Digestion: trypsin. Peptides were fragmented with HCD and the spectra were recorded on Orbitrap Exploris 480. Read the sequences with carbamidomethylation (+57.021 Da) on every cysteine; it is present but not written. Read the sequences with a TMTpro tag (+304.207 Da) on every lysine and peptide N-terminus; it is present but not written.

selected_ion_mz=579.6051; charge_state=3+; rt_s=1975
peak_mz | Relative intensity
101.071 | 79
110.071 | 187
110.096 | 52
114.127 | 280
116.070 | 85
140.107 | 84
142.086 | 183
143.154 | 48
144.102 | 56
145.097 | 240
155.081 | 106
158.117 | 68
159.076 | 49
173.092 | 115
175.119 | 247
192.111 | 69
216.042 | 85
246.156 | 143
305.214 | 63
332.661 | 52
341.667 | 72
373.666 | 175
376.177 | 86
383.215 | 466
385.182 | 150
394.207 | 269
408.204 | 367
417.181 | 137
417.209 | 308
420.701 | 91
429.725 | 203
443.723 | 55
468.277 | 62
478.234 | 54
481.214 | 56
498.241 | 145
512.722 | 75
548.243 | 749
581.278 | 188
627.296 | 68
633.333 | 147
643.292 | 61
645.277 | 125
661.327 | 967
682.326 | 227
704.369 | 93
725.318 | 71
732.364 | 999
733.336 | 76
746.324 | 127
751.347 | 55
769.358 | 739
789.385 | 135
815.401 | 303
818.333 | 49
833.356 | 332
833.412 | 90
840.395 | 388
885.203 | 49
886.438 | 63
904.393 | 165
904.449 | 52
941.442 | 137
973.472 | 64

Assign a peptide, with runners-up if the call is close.
Y[Phospho]LATASTM[Oxidation]DHAR
Match confidence: 0.99
Other contenders: none in contention

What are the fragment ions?
immonium H = 110.071 | int(AT-CO) = 145.097 | int(AT-H2O) = 155.081 | int(AS) = 159.076 | int(AT) = 173.092 | y(1)+ = 175.119 | y(3)++ = 192.111 | immonium Y(ph) = 216.042 | y(2)+ = 246.156 | cleaved tag = 305.214 | y(6)-CH4SO++ = 341.667 | y(6)++ = 373.666 | y(3)+ = 383.215 | y(7)-CH4SO++ = 385.182 | y(7)++ = 417.181 | y(4)-NH3+ = 481.214 | y(4)+ = 498.241 | b(1)+ = 548.243 | y(5)-CH4SO+ = 581.278 | a(2)+ = 633.333 | y(5)+ = 645.277 | b(2)+ = 661.327 | y(6)-CH4SO+ = 682.326 | a(3)+ = 704.369 | b(3)+ = 732.364 | y(6)+ = 746.324 | y(7)-CH4SO+ = 769.358 | b(4)-H2O+ = 815.401 | y(7)+ = 833.356 | b(4)+ = 833.412 | y(8)-CH4SO+ = 840.395 | b(5)-H2O+ = 886.438 | y(8)+ = 904.393 | b(5)+ = 904.449 | y(9)-CH4SO+ = 941.442 | b(6)-H2O+ = 973.472

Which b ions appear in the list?
b1, b2, b3, b4 and b5.

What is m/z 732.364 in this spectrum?
The signal at m/z 732.364 corresponds to b(3)+, namely the first 3 residues (YLA), charge 1+.

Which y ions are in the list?
y1, y2, y3, y4, y5, y6, y7 and y8.

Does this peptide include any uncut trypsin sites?
No site was missed.